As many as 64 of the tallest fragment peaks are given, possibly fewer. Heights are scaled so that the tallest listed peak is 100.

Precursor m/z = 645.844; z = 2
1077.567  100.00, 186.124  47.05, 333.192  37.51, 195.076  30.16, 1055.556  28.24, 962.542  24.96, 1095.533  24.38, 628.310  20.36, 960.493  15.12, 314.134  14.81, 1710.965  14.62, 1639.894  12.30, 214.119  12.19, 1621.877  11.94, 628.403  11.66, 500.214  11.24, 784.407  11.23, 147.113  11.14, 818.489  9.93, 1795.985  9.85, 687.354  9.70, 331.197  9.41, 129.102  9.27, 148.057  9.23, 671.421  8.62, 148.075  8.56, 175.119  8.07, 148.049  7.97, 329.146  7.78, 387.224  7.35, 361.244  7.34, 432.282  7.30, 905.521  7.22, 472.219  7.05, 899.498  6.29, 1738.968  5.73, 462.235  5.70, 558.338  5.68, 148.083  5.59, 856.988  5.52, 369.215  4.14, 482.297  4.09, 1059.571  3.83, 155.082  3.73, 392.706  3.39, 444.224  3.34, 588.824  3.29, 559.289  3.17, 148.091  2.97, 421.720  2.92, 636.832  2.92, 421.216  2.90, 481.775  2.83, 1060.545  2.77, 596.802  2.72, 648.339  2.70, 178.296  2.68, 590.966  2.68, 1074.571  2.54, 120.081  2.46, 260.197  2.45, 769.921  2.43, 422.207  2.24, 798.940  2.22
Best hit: [Carbamidomethyl]-GVDGSFLARPSK (confidence 0.50)
Fragment assignments: 120.08 (immonium F); 129.10 (y1-H2O); 147.11 (y1); 186.12 (a2); 214.12 (b2); 329.15 (b3); 331.20 (y3); 481.78 (y9²⁺); 558.34 (y5); 588.82 (y11²⁺); 671.42 (y6); 818.49 (y7); 905.52 (y8); 960.49 (b9); 962.54 (y9); 1060.55 (y10-NH3); 1077.57 (y10)

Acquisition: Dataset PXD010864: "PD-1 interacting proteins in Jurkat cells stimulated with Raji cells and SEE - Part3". The specimen is from Homo sapiens. Experimental condition: strain: Jurkat T cells with Raji B cells; material: cell lysate; extract: Strep-Tactin affinity purification of PD-1 complexes. The peptides result from digestion with trypsin. Mass spectrometer used: Orbitrap Fusion Lumos. Note that fragments of known charge are reported as if singly charged.